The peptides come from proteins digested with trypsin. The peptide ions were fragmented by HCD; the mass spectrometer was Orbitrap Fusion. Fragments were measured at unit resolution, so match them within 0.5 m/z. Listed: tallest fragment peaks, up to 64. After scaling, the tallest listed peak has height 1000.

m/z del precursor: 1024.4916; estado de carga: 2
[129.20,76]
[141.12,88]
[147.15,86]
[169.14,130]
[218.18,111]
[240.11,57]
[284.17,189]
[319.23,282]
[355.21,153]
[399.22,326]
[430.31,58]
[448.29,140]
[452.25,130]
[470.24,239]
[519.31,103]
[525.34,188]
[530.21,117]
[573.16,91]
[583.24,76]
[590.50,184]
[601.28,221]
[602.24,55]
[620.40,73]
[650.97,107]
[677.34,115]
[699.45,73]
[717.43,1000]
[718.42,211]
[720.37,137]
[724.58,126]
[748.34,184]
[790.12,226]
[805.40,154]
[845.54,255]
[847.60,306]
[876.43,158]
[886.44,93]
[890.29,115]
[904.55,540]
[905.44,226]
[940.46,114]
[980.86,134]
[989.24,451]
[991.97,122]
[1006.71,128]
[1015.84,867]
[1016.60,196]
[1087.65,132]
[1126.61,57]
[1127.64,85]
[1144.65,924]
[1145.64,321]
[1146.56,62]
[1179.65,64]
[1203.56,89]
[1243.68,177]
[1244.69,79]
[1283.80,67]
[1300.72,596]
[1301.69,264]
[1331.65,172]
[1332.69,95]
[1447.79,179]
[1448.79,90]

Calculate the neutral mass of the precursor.
Neutral mass: 2046.969 Da; formula: (m/z − 1.00728) × 2.

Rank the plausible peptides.
1. APADDMFGVGNQKPTAETAK 0.99

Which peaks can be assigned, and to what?
147.15 y1, 218.18 y2, 319.23 y3, 448.29 y4, 519.31 y5, 620.40 y6, 717.43 y7, 845.54 y8, 1087.65 y10, 1144.65 y11, 1243.68 y12, 1300.72 y13, 650.97 y13^2+, 1447.79 y14, 724.58 y14^2+, 790.12 y15^2+, 847.60 y16^2+, 940.46 y18^2+, 989.24 y19^2+, 169.14 b2, 240.11 b3, 355.21 b4, 470.24 b5, 601.28 b6, 748.34 b7, 805.40 b8, 904.55 b9, 1203.56 b12, 1331.65 b13, 129.20 y1-18, 430.31 y4-18, 699.45 y7-18, 1126.61 y11-18, 1127.64 y11-17, 1283.80 y13-17, 452.25 b5-18, 583.24 b6-18, 886.44 b9-18, 141.12 a2, 720.37 a7, 876.43 a9, 573.16 y11^2+ or a6, 1015.84 parent-18^2+, 602.24 b6 13C, 718.42 y7 13C, 905.44 b9 13C, 1145.64 y11 13C, 1244.69 y12 13C, 1301.69 y13 13C, 1332.69 b13 13C, 1448.79 y14 13C

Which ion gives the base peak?
m/z 717.43 represents y7, namely the last 7 residues (PTAETAK), charge 1+.

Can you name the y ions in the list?
y1, y2, y3, y4, y5, y6, y7, y8, y10, y11, y12, y13, y14, y15, y16, y18 and y19.